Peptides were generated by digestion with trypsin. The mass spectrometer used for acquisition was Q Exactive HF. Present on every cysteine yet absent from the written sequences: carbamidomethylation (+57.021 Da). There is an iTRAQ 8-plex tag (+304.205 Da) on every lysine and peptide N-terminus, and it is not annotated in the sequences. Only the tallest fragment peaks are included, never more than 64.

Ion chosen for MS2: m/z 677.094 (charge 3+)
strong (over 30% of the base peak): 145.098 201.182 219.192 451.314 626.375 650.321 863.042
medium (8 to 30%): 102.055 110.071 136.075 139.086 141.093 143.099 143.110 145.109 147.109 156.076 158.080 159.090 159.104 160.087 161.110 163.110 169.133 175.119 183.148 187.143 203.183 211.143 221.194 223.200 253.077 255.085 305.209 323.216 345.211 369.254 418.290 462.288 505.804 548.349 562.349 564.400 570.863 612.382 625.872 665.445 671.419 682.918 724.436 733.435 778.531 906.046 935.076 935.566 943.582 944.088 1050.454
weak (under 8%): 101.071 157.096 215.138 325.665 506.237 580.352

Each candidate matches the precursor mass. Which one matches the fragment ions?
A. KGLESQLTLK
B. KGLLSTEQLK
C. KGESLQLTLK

Candidate C, KGESLQLTLK.

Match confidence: confident
Annotated peaks:
mz,ion
626.375,b6++
451.314,y1
305.209,tag ion
665.445,y3
462.288,b3++
682.918,b7++
724.436,b8-H2O++
564.400,y2
505.804,b4++
562.349,b5++
369.254,b1++
778.531,y4
671.419,p-NH3+++
733.435,b8++
102.055,immonium E
101.071,immonium Q